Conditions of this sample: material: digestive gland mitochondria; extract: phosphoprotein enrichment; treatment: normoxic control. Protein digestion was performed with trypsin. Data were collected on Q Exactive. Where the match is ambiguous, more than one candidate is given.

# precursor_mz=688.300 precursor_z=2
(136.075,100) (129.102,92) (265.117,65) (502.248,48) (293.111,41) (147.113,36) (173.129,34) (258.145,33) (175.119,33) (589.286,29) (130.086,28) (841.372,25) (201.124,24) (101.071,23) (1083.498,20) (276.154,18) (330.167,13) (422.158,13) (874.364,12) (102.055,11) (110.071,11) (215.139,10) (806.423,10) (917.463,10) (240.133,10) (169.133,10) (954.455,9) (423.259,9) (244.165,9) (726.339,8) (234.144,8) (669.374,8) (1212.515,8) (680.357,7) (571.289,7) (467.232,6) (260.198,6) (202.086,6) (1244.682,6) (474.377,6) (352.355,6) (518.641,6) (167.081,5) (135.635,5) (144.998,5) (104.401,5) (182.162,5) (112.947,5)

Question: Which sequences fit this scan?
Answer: YEEIDHSPEEK
Confidence: near certain, 99%
Other possibilities: none close

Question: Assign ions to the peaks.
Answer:
102.055,Imm-E
110.071,Imm-H
129.102,y1-H2O
130.086,y1-NH3
136.075,Imm-Y
147.113,y1
258.145,y2-H2O
265.117,a2
276.154,y2
293.111,b2
422.158,b3
502.248,y4
589.286,y5
726.339,y6
841.372,y7
874.364,b7
954.455,y8
1083.498,y9
1212.515,y10

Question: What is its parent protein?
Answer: Elongation factor Tu, mitochondrial (MEDL_8704, A0A8S3QDV1), residues 107 to 117.